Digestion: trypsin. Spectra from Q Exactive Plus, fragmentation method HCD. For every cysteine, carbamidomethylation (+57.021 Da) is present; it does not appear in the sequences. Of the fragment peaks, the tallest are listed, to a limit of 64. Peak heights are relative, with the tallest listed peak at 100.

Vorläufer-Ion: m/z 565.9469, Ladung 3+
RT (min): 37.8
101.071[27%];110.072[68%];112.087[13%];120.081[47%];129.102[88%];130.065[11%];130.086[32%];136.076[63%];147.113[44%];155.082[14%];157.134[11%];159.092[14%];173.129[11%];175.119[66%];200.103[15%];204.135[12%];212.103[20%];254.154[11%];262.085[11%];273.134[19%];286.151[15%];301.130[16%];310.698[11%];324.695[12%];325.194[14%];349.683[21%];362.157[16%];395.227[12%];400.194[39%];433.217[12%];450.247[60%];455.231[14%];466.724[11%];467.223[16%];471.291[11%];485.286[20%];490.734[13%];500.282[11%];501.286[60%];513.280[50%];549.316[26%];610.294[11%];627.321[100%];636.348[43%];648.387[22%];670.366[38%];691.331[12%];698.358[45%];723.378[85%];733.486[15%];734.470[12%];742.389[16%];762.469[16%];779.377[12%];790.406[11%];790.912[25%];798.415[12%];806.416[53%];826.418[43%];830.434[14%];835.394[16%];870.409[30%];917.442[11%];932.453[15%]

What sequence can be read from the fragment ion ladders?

The precursor is at m/z 565.9469, its charge is 3+, and its neutral mass is 1694.819 Da.

With water plus a proton (19.018) as the starting point, the y ladder from the C-terminus reads:
y1 175.119: +156.101 = R
y3 450.247: +275.128 = a gap that may be F + Q, or K + M(+15.99) (this step gives no order)
y4 549.316: +99.069 = V
y5 636.348: +87.032 = S
y6 723.378: +87.030 = S
y7 870.409: +147.031 = M(+15.99)
Step from the final y ion to the whole peptide (MH+): 825.42 = an open gap

The b series goes from the N-terminus, and its starting value is a proton (1.007):
b2 286.151: +285.144 = a gap that may be E + R, or V + W (this step gives no order)
b3 400.194: +114.043 = N
b4 513.280: +113.086 = L/I
b5 627.321: +114.041 = N
b6 698.358: +71.037 = A
b7 826.418: +128.060 = Q

Together the steps give {285.144}NLNAQM(+15.99)SSV{275.128}R, with each open stretch written as its mass. L = Leu or Ile.

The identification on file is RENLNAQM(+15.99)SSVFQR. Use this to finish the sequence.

285.144: RE, 285.144 by calculation
275.128: FQ, 275.127 by calculation
Total: 1694.816 Da calculated, 1694.819 Da from the precursor.

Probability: 0.99
Fragment ions: 627.321 b5 | 723.378 y6 | 175.119 y1 | 450.247 y3 | 806.416 y7-CH4SO | 513.280 b4 | 120.081 immonium F | 698.358 b6 | 826.418 b7 | 636.348 y5 | 400.194 b3 | 670.366 a6 | 870.409 y7 | 101.071 immonium Q | 549.316 y4 | 349.683 b6(2+) | 485.286 a4 | 286.151 b2 | 200.103 int AQ | 490.734 y8-H2O(2+) | 112.087 immonium R-NH3 | 433.217 y3-NH3 | 610.294 b5-NH3